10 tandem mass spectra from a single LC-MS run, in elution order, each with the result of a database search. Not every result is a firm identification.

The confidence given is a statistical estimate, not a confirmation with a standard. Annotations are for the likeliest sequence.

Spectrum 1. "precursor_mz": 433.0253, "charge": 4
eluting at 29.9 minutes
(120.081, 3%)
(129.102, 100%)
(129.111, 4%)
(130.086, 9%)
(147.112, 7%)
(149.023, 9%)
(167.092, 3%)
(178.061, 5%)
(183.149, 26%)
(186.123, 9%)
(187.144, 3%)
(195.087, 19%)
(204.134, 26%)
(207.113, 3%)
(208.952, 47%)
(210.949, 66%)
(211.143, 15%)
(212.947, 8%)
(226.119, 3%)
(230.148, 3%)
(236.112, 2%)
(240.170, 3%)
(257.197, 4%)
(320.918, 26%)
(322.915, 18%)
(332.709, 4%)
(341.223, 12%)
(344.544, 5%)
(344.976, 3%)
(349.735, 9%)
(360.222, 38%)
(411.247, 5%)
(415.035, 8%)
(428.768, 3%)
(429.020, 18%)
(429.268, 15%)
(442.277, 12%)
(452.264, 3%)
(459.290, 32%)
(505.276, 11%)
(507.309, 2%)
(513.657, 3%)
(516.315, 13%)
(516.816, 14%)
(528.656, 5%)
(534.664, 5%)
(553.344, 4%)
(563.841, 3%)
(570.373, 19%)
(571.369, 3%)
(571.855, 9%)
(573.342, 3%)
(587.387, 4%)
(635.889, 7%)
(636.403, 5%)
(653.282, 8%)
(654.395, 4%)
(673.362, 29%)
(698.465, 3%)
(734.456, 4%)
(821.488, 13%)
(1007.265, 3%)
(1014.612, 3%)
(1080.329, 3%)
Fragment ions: 120.081 is immonium F | 129.102 is b2++ | 130.086 is y1-NH3 | 147.112 is y1 | 183.149 is int. PL-CO | 186.123 is y2-H2O | 204.134 is y2 | 211.143 is int. PL | 230.148 is y5++ | 240.170 is b2-NH3 | 257.197 is b2 | 341.223 is b6-NH3++ | 344.544 is y10+++ | 349.735 is b6++ | 360.222 is y4 | 411.247 is y8++ | 428.768 is p-NH3++++ | 442.277 is int. KKNA | 459.290 is y5 | 507.309 is y10-H2O++ | 516.315 is y10++ | 516.816 is y10++ isotope | 553.344 is b5-NH3 | 570.373 is b5 | 571.855 is b10++ | 573.342 is int. PLSFK | 587.387 is y6 | 698.465 is b6 | 734.456 is y7 | 821.488 is y8
Putative peptide: KKKNAKPLSFKVGVGK (0.99)

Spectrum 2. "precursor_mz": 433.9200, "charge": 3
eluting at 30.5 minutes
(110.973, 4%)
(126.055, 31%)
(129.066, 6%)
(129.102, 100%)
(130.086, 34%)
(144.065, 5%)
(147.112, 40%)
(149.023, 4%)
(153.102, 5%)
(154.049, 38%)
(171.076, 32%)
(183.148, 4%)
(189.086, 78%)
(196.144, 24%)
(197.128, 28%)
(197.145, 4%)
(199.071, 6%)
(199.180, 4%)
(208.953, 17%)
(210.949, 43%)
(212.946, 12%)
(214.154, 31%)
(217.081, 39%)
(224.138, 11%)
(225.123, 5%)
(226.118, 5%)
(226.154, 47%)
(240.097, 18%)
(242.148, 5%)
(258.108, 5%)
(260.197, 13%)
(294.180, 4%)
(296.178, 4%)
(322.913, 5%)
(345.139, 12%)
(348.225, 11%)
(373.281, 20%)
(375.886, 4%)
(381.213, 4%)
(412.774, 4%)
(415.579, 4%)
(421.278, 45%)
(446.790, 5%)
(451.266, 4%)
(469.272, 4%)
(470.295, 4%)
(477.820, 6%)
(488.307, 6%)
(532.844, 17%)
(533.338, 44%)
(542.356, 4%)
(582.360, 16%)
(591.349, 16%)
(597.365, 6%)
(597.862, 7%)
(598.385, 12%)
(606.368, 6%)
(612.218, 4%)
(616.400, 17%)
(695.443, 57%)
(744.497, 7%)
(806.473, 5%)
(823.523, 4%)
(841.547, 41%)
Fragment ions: 129.102 is y1-H2O | 130.086 is y1-NH3 | 147.112 is y1 | 189.086 is a2 | 199.071 is b2-H2O | 217.081 is b2 | 260.197 is y2 | 373.281 is y3 | 421.278 is y7++ | 470.295 is y4-H2O | 477.820 is y8++ | 488.307 is y4 | 533.338 is y9-H2O++ | 582.360 is int. PKKDI | 597.862 is y10-H2O++ | 598.385 is y5-H2O | 616.400 is y5 | 695.443 is int. PKKDII | 744.497 is y6 | 841.547 is y7
Putative peptide: SEQ(+0.98)LPKKDIIK (0.60); else SEQLPKKDIIK as its M+1 isotope (0.40)
The 1 Da shift has two readings: isotope or deamidation.

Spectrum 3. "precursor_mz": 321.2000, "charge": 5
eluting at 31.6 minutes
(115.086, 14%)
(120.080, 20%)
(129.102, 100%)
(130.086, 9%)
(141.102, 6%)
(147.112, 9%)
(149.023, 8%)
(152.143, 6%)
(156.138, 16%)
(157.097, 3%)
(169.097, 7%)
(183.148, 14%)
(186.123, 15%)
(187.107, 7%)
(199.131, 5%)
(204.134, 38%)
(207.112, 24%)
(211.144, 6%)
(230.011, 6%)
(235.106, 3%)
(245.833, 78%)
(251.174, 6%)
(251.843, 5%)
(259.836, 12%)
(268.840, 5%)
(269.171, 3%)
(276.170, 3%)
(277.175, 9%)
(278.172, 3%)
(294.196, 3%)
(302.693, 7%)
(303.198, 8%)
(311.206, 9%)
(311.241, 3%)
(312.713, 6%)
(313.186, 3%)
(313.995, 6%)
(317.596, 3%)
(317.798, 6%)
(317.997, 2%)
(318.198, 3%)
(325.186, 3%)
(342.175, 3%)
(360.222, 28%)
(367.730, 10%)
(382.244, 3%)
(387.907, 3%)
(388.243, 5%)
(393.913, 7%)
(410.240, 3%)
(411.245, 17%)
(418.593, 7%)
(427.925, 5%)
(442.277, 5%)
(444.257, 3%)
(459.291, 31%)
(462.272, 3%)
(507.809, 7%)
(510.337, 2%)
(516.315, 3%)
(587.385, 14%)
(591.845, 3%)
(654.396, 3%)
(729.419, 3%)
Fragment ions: 120.080 is immonium F | 129.102 is b2++ | 130.086 is y1-NH3 | 147.112 is y1 | 157.097 is int. VG | 183.148 is int. PL-CO | 186.123 is y2-H2O | 187.107 is y2-NH3 | 204.134 is y2 | 207.112 is int. SF-CO | 211.144 is int. PL | 235.106 is int. SF | 276.170 is int. FK | 277.175 is b5-H2O++ | 294.196 is y6++ | 303.198 is y3 | 313.186 is int. VGVG | 317.596 is p-H2O^5 | 360.222 is y4 | 367.730 is y7++ | 382.244 is b7-H2O++ | 411.245 is y8++ | 459.291 is y5 | 462.272 is int. SFKV | 516.315 is y10++ | 587.385 is y6
Putative peptide: KKN(+0.98)AKPLSFKVGVGK (0.95)

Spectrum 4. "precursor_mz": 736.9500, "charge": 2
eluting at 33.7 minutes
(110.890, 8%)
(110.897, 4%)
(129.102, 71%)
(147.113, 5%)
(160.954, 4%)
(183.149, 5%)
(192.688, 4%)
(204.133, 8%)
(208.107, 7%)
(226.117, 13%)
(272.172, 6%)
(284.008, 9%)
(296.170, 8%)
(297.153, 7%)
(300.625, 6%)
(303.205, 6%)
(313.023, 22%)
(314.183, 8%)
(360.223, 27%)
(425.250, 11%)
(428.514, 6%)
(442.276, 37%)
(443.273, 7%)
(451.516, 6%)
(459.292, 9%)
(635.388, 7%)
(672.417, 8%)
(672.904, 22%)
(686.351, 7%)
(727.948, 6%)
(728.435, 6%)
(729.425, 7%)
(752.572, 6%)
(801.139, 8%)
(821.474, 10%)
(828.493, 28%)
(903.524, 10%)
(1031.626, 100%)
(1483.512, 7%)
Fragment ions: 129.102 is y1-H2O | 147.113 is y1 | 204.133 is y2 | 226.117 is b2-NH3 | 296.170 is b3-H2O | 297.153 is b3-NH3 | 303.205 is y3 | 314.183 is b3 | 360.223 is y4 | 425.250 is b4-NH3 | 442.276 is b4 | 459.292 is y5 | 635.388 is b12++ | 672.904 is y13++ | 727.948 is p-H2O++ | 728.435 is p-NH3++ | 1031.626 is y10
Putative peptide: KNAKPLSFKVGVGK (0.99)

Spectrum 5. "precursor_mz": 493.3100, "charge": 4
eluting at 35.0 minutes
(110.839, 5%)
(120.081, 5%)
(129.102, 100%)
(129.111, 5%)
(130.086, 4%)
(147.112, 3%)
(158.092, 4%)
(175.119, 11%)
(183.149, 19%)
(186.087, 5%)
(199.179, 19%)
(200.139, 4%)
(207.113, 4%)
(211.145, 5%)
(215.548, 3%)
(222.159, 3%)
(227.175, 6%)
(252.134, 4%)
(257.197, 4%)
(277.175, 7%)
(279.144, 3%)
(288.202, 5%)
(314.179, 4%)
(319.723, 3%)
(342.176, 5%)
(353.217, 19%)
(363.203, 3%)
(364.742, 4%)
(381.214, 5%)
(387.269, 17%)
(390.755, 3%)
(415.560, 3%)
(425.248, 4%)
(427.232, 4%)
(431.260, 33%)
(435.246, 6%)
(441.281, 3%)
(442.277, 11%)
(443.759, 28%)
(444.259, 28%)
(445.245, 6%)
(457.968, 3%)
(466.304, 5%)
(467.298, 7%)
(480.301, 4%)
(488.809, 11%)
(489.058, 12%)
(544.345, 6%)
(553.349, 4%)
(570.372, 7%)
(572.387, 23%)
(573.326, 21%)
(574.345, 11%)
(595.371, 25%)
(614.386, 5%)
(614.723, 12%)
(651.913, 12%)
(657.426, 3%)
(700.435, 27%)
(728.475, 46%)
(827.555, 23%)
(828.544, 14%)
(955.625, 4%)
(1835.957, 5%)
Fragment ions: 120.081 is immonium F | 129.102 is b2++ | 158.092 is y1-NH3 | 175.119 is y1 | 183.149 is int. PL-CO | 186.087 is int. NA | 200.139 is int. AK | 211.145 is int. PL | 257.197 is b2 | 277.175 is b5-NH3++ | 288.202 is y2 | 314.179 is int. KNA | 363.203 is int. SFK | 364.742 is y7++ | 387.269 is y3 | 390.755 is b7++ | 425.248 is b4-NH3 | 442.277 is b4 | 445.245 is int. PLSF | 467.298 is y13+++ | 488.809 is p-NH3++++ | 489.058 is p-NH3++++ isotope | 553.349 is b5-NH3 | 570.372 is b5 | 572.387 is y5 | 595.371 is y11++ | 614.386 is y17+++ | 614.723 is y17+++ isotope | 651.913 is y12++ | 700.435 is y13++ | 728.475 is y7
Putative peptide: KKNAKPLSFKVGVGKVIR as its M+1 isotope (0.80); else KKN(+0.98)AKPLSFKVGVGKVIR (0.10)
The 1 Da shift has two readings: isotope or deamidation.

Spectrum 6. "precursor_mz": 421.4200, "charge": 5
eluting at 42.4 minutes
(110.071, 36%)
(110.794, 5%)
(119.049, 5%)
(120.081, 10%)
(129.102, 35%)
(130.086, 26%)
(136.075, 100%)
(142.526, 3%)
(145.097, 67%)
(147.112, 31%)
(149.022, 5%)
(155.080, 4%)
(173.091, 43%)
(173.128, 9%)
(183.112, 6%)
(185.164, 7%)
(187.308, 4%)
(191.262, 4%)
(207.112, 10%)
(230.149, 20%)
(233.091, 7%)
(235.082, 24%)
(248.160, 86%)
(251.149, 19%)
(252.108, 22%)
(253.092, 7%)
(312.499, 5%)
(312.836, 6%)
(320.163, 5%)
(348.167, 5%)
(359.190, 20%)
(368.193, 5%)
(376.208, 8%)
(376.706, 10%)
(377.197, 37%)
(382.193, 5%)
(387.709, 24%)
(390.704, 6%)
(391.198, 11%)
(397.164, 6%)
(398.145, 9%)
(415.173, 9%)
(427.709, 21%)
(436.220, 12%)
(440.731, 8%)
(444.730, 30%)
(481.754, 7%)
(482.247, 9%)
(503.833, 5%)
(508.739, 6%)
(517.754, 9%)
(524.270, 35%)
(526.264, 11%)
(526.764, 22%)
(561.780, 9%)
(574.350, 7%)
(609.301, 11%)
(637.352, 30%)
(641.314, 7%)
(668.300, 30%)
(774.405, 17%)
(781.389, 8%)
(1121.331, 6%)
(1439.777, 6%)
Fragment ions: 110.071 is immonium H | 120.081 is immonium F | 129.102 is y1-H2O | 130.086 is y1-NH3 | 136.075 is immonium Y | 145.097 is a2 | 147.112 is y1 | 155.080 is b2-H2O | 173.091 is b2 | 230.149 is y2-H2O | 248.160 is y2 | 251.149 is int. HL | 252.108 is int. NH | 253.092 is int. DH | 359.190 is y3-H2O | 377.197 is y3 | 382.193 is b7-H2O++ | 387.709 is y6++ | 391.198 is b7++ | 415.173 is int. YNH | 436.220 is y7-NH3++ | 440.731 is b8++ | 444.730 is y7++ | 482.247 is b9-H2O++ | 517.754 is y8-NH3++ | 524.270 is y4 | 526.264 is y8++ | 526.764 is b10++ | 561.780 is y9++ | 637.352 is y5 | 668.300 is b6 | 774.405 is y6 | 781.389 is b7
Putative peptide: TAN(+0.98)KDHLVTAYNHLFETK (0.70); else TANKDHLVTAYNHLFETK as its M+1 isotope (0.20)
The 1 Da shift has two readings: isotope or deamidation.

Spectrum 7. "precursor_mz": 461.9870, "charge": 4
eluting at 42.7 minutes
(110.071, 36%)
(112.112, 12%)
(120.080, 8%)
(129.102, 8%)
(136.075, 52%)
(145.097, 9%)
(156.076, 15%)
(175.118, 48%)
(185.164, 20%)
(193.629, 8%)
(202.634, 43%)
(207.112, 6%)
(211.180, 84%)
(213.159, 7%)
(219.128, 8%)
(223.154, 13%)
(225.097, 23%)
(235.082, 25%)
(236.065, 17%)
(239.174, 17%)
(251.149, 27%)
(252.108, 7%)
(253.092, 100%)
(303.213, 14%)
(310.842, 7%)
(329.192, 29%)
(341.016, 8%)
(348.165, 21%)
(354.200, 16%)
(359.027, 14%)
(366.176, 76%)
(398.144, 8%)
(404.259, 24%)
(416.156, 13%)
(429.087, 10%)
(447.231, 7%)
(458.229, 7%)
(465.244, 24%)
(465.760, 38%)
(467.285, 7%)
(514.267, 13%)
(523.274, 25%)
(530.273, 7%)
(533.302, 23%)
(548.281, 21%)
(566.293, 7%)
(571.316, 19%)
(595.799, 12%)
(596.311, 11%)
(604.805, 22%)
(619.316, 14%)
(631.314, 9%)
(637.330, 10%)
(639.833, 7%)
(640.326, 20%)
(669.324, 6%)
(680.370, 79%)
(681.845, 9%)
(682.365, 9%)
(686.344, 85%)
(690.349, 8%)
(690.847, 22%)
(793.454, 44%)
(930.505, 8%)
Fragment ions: 110.071 is immonium H | 120.080 is immonium F | 136.075 is immonium Y | 175.118 is y1 | 185.164 is int. LV-CO | 193.629 is y3-H2O++ | 202.634 is y3++ | 213.159 is int. LV | 223.154 is int. HL-CO | 225.097 is a2 | 235.082 is b2-H2O | 251.149 is int. HL | 253.092 is b2 | 303.213 is y2 | 310.842 is y7+++ | 348.165 is b3-H2O | 366.176 is b3 | 404.259 is y3 | 416.156 is int. YN(+0.98)H | 447.231 is b4-H2O | 465.244 is b4 | 465.760 is y7++ | 514.267 is y8-H2O++ | 523.274 is y8++ | 533.302 is y4 | 548.281 is b5-H2O | 566.293 is b5 | 595.799 is y9-H2O++ | 604.805 is y9++ | 619.316 is b6-H2O | 631.314 is y10-H2O++ | 637.330 is b6 | 640.326 is y10++ | 680.370 is y5 | 681.845 is y11-H2O++ | 690.847 is y11++ | 793.454 is y6 | 930.505 is y7
Putative peptide: DHLVTAYN(+0.98)HLFETKR (0.99)

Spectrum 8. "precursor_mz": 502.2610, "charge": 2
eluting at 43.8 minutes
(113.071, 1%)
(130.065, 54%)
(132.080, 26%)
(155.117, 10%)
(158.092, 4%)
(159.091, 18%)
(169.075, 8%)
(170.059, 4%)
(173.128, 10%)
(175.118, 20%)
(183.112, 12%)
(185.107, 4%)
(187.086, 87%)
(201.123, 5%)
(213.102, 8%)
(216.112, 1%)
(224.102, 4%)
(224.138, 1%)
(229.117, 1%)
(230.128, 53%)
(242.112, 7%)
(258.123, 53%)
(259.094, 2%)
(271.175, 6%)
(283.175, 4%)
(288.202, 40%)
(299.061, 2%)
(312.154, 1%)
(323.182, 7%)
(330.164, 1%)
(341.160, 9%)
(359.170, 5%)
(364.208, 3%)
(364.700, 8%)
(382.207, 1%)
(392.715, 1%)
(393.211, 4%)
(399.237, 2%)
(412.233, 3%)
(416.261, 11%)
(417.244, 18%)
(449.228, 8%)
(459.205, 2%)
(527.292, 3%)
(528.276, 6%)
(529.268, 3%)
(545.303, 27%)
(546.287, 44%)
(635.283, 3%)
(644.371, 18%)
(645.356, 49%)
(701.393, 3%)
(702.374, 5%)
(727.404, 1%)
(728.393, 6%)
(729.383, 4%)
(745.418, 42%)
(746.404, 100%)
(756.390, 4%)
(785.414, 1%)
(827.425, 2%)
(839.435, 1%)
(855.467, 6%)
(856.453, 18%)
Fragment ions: 158.092 is y1-NH3 | 159.091 is immonium W | 173.128 is int. TV-CO | 175.118 is y1 | 183.112 is int. TV-H2O | 201.123 is int. TV | 229.117 is int. VE | 230.128 is a2 | 258.123 is b2 | 259.094 is int. EQ(+0.98) | 271.175 is y2-NH3 | 288.202 is y2 | 312.154 is int. TVE-H2O | 323.182 is y5++ | 330.164 is int. TVE | 341.160 is b3-H2O | 359.170 is b3 | 364.700 is y6-H2O++ | 399.237 is y3-H2O | 417.244 is y3 | 459.205 is int. TVEQ(+0.98) | 528.276 is y4-H2O | 546.287 is y4 | 645.356 is y5 | 728.393 is y6-H2O | 729.383 is y6-NH3 | 746.404 is y6
Putative peptide: AWTVEQ(+0.98)LR (0.99)

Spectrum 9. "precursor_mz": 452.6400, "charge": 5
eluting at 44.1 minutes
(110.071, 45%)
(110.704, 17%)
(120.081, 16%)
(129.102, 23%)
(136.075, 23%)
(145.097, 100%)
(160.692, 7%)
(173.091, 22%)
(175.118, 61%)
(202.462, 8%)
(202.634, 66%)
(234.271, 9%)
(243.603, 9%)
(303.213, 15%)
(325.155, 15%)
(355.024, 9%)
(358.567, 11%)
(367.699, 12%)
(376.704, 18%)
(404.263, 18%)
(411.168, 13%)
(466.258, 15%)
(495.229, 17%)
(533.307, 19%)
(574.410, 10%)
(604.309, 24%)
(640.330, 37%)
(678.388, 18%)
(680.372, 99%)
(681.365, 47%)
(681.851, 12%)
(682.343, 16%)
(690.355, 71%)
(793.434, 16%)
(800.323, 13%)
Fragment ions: 110.071 is immonium H | 120.081 is immonium F | 136.075 is immonium Y | 145.097 is a2 | 173.091 is b2 | 175.118 is y1 | 202.634 is y3++ | 303.213 is y2 | 325.155 is b6-H2O++ | 404.263 is y3 | 495.229 is int. NKDH | 533.307 is y4 | 604.309 is y9++ | 680.372 is y5 | 690.355 is y11++
Putative peptide: TANKDHLVTAYNHLFETKR as its M+1 isotope (0.90)

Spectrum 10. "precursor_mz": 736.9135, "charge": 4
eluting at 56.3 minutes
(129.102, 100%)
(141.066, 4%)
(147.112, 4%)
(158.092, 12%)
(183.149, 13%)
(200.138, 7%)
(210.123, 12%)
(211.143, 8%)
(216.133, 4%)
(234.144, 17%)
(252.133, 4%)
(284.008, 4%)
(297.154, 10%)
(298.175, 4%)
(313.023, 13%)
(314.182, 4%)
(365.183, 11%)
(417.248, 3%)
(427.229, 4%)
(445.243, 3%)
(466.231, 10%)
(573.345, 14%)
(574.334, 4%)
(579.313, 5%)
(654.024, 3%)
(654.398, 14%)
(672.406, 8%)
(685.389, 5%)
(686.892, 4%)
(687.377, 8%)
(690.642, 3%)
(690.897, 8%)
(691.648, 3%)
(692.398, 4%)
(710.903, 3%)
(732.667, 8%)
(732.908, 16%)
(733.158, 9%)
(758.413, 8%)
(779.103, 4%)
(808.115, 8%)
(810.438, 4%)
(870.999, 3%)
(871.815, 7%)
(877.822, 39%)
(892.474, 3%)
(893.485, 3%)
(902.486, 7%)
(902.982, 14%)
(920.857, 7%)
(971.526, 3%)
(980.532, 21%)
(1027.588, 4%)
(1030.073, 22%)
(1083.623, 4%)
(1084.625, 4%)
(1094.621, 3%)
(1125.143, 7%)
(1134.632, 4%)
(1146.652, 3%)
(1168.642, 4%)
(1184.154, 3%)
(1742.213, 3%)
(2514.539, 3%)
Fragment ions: 129.102 is y1-H2O | 147.112 is y1 | 158.092 is a2 | 216.133 is y2-H2O | 234.144 is y2 | 297.154 is b3-NH3 | 298.175 is int. PLS | 314.182 is b3 | 365.183 is y3 | 445.243 is int. PLSF | 466.231 is y4 | 579.313 is y5 | 654.024 is y18+++ | 672.406 is int. PLSFKV | 690.642 is y25++++ | 690.897 is y25++++ isotope | 692.398 is y6 | 758.413 is b7 | 877.822 is y24+++ | 892.474 is y8 | 893.485 is y16-H2O++ | 902.486 is y16++ | 902.982 is y16++ isotope | 971.526 is y18-H2O++ | 980.532 is y18++ | 1030.073 is y19++
Putative peptide: NAKPLSFKVGVGKVIRGWDEALLTMSK (0.90)

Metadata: The sample analysed here came from Homo sapiens. Proteolysis: trypsin. Ion dissociation was performed by HCD.